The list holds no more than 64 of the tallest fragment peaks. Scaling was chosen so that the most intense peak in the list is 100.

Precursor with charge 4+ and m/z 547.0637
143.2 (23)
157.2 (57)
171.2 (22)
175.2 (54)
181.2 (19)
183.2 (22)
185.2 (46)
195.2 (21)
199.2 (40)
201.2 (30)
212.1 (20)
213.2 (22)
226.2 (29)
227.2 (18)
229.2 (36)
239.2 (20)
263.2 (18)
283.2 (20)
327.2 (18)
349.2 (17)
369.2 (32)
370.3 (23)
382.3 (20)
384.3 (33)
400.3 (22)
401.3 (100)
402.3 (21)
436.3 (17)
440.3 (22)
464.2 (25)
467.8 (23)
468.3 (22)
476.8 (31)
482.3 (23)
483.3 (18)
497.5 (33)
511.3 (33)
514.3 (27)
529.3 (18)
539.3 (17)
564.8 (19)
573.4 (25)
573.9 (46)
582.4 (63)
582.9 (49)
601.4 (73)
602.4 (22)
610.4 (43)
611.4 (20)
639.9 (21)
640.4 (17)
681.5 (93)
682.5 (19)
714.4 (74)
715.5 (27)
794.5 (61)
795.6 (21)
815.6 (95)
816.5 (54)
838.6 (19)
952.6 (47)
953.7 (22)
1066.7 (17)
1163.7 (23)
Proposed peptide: ALKPTLGLIDPNHTLSLPER [confident]
Formula: C98H165N27O29
Calculated monoisotopic mass: 2184.2267 Da
Error: -0.4 ppm
Matched intensity: 56%
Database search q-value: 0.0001
Protein match: Probable hydroxyacid-oxoacid transhydrogenase, mitochondrial (LOC100577856, A0A7M7MPS4)
Residues: 220-239
Organism: Apis mellifera
Order not shown by the fragments: A1-L2, K3-T5, L6-G7, P18-E19
Peaks accounted for: [(175.2, "y1"), (401.3, "y3"), (201.2, "y3++"), (514.3, "y4"), (601.4, "y5"), (714.4, "y6"), (815.6, "y7"), (952.6, "y8"), (476.8, "y8++"), (1066.7, "y9"), (1163.7, "y10"), (582.4, "y10++"), (639.9, "y11++"), (185.2, "b2"), (511.3, "b5"), (681.5, "b7"), (794.5, "b8"), (529.3, "b15+++"), (384.3, "y3-NH3"), (573.4, "y10-H2O++"), (382.3, "a4"), (402.3, "y3 isotope"), (602.4, "y5 isotope"), (682.5, "b7 isotope"), (715.5, "y6 isotope"), (795.6, "b8 isotope"), (816.5, "y7 isotope"), (953.7, "y8 isotope")]

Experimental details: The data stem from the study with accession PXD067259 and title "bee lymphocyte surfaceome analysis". The sample comes from Apis mellifera. Enzyme: trypsin. Spectra from Orbitrap Exploris 240, fragmentation method HCD. Fragment masses are of low resolution, good to about 0.5 m/z.